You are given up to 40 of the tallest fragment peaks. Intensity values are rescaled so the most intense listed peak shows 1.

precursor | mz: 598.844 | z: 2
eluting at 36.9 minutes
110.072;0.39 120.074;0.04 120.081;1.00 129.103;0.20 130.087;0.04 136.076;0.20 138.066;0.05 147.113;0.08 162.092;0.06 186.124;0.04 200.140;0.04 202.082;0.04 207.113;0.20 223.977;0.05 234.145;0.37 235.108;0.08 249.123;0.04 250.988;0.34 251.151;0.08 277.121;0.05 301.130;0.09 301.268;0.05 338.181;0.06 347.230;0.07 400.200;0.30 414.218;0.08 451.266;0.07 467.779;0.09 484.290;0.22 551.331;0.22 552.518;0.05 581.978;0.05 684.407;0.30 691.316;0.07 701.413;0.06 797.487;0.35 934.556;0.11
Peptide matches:
1. VYHLSIHISK: 99%
Calculated mass: 1195.6713 Da | Share of listed intensity explained: 55% | Observed mass: 1195.673 Da | Order not shown by the fragments: V1-Y2, S5-I6
Peaks accounted for: 110.072 = imm. H, 234.145 = y2, 797.487 = y7, 400.200 = b3, 684.407 = y6, 484.290 = y4, 129.103 = y1-H2O, 136.076 = imm. Y, 934.556 = y8, 467.779 = y8(2+), 301.130 = int. YH, 147.113 = y1, 251.151 = int. HL, 414.218 = int. YHL, 347.230 = y3, 451.266 = int. HLSI, 338.181 = int. HLS, 130.087 = y1-NH3

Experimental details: Organism of origin: Homo sapiens. Fragment ions were generated by HCD.